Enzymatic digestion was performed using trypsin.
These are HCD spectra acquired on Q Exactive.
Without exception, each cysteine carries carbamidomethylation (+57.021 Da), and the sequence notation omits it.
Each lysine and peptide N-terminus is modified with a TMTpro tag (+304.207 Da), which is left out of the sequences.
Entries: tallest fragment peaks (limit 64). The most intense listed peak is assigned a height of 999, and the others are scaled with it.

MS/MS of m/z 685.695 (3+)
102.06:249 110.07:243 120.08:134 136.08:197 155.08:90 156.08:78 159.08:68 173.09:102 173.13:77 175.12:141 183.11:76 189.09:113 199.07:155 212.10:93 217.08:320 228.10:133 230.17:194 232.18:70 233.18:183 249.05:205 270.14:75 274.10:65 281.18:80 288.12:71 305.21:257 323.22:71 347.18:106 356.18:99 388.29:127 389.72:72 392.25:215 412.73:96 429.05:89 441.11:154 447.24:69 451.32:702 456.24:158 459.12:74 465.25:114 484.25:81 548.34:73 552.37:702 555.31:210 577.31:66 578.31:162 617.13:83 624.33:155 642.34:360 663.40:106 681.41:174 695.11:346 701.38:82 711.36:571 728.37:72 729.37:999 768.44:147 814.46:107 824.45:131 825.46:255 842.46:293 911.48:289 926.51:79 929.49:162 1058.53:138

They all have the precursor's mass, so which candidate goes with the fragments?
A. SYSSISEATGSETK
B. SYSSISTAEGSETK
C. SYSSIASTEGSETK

Candidate A. How many b and y ions match? 13 for A, 11 for B and 10 for C.

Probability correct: 99%
Annotation:
451.32  y1
552.37  y2
681.41  y3
768.44  y4
825.46  y5
926.51  y6
392.25  b1
555.31  b2
642.34  b3
729.37  b4
842.46  b5
929.49  b6
1058.53  b7
663.40  y3-H2O
624.33  b3-H2O
711.36  b4-H2O
824.45  b5-H2O
911.48  b6-H2O
701.38  a4
814.46  a5
155.08  internal AT-H2O
159.08  internal TG
173.09  internal AT
189.09  internal SE-CO
199.07  internal SE-H2O
217.08  internal SE
274.10  internal GSE
288.12  internal SEA
102.06  imm E
136.08  imm Y
305.21  tag ion